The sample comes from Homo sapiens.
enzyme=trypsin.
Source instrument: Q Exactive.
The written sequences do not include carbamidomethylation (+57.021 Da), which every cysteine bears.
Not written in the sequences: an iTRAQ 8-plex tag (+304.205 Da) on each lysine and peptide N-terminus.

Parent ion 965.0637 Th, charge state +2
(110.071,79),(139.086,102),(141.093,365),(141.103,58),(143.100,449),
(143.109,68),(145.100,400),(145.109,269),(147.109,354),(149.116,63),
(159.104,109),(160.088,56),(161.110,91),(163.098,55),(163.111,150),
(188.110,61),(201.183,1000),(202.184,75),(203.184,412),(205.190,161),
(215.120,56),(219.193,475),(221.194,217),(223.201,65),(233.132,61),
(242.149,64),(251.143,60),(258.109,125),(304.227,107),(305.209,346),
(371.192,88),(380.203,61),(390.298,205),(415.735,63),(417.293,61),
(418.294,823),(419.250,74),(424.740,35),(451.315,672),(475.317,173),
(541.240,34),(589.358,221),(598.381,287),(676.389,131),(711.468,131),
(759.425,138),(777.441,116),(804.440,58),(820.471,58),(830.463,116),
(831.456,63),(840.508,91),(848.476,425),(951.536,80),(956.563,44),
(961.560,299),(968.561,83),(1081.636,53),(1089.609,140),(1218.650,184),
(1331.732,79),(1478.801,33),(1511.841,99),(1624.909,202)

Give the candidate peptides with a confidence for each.
#1 IGNSTAIQELFK | 99%

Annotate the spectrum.
242.149 = IQ internal, 258.109 = QE internal, 305.209 = cleaved tag, 371.192 = IQE internal, 390.298 = a1, 418.294 = b1, 451.315 = y1, 475.317 = b2, 589.358 = b3, 598.381 = y2, 676.389 = b4, 711.468 = y3, 759.425 = b5-H2O, 777.441 = b5, 830.463 = b6-H2O, 831.456 = b6-NH3, 840.508 = y4, 848.476 = b6, 951.536 = y5-NH3, 956.563 = prec-NH3++, 961.560 = b7, 968.561 = y5, 1081.636 = y6, 1089.609 = b8, 1218.650 = b9, 1331.732 = b10, 1478.801 = b11, 1511.841 = y11

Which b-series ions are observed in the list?
b1, b2, b3, b4, b5, b6, b7, b8, b9, b10 and b11.